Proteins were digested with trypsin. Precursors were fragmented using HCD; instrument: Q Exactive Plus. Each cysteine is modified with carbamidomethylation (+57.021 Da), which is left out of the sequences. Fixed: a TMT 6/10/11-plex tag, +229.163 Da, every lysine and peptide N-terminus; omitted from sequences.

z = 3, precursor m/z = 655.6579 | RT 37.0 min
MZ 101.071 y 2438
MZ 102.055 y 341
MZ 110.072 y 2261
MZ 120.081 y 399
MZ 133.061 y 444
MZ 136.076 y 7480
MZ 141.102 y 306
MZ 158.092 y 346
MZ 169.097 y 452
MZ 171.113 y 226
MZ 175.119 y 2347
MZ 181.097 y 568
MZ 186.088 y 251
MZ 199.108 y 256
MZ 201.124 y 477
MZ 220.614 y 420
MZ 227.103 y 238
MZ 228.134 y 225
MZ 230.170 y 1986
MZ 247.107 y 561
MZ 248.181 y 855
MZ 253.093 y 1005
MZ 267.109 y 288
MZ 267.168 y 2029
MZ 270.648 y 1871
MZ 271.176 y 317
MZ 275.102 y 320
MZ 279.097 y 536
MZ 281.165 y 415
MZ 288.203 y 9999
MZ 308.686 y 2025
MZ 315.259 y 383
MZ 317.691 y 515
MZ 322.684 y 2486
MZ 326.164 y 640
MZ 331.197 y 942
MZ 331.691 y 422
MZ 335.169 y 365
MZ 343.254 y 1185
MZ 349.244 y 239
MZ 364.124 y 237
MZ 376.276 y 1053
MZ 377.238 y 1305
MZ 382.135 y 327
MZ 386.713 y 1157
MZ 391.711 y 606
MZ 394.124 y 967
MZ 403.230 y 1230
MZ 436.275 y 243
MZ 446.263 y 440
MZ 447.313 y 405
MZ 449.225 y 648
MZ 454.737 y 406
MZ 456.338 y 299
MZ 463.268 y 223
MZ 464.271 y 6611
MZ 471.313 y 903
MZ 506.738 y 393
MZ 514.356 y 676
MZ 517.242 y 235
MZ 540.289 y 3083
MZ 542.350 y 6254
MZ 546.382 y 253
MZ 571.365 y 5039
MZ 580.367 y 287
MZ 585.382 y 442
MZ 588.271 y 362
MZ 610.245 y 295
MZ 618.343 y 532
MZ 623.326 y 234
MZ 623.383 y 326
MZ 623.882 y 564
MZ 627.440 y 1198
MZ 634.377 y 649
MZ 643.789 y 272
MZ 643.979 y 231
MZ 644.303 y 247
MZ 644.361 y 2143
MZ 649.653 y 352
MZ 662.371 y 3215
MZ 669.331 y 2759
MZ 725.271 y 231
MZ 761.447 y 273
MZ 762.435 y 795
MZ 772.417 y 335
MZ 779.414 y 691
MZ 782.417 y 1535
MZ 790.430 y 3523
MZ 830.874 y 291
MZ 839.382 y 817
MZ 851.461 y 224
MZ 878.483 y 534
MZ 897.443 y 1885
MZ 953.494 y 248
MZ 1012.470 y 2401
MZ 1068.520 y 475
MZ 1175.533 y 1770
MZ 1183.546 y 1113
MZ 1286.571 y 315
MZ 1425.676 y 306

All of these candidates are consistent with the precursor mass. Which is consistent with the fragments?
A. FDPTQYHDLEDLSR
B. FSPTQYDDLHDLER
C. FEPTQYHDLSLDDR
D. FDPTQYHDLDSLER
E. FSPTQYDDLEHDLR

E = FSPTQYDDLEHDLR. Matched b and y ions by option: 2 for A, 18 for B, 2 for C, 2 for D and 24 for E.

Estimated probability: 99%
Assigned peaks: 101.071 immonium Q; 102.055 immonium E; 110.072 immonium H; 120.081 immonium F; 136.076 immonium Y; 158.092 y1-NH3; 171.113 int PT-CO; 175.119 y1; 181.097 int PT-H2O; 199.108 int PT; 230.170 cleaved tag; 253.093 int HD; 267.109 int EH; 270.648 y4++; 271.176 y2-NH3; 279.097 int YD; 288.203 y2; 326.164 y5-H2O++; 335.169 y5++; 349.244 a1; 364.124 int EHD-H2O; 377.238 b1; 382.135 int EHD; 391.711 y6++; 394.124 int YDD; 403.230 y3; 436.275 a2; 446.263 b2-H2O; 449.225 y7++; 464.271 b2; 506.738 y8++; 540.289 y4; 588.271 y9++; 634.377 a4; 643.789 y10-NH3++; 644.361 b4-H2O; 649.653 p-H2O+++; 662.371 b4; 669.331 y5; 762.435 a5; 772.417 b5-H2O; 782.417 y6; 790.430 b5; 830.874 b12-NH3++; 839.382 b12++; 897.443 y7; 953.494 b6; 1012.470 y8; 1068.520 b7; 1175.533 y9; 1183.546 b8; 1286.571 y10-NH3; 1425.676 b10